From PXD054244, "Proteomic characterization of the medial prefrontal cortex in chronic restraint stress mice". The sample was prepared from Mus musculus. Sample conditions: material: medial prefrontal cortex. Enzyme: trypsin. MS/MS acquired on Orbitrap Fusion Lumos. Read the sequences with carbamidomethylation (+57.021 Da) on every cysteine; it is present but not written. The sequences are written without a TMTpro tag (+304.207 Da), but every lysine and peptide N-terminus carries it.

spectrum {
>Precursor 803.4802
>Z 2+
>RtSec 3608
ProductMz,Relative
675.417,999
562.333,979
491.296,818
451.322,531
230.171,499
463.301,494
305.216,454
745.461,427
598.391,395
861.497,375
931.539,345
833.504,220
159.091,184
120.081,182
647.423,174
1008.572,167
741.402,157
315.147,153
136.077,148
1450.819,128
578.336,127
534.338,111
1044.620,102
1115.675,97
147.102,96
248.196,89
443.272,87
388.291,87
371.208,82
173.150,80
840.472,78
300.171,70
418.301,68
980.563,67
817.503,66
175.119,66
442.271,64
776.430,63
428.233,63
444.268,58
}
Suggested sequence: WALWFFK, near certain
PTMs: only the fixed ones
Molecular formula: C71[13C]14H118N12[15N]4O14
Backbone bonds with an ion: 6 of 6
Protein match: Eukaryotic translation initiation factor 4E (Eif4e, P63073)
Residues: 43-49
Measured neutral mass: 1604.946 Da
Identified fragments: 120.081 (immonium F) | 159.091 (immonium W) | 300.171 (int. LW) | 305.216 (intact tag) | 371.208 (int. ALW) | 451.322 (y1) | 463.301 (a1) | 491.296 (b1) | 534.338 (a2) | 562.333 (b2) | 598.391 (y2) | 647.423 (a3) | 675.417 (b3) | 745.461 (y3) | 833.504 (a4) | 861.497 (b4) | 931.539 (y4) | 1008.572 (b5) | 1044.620 (y5)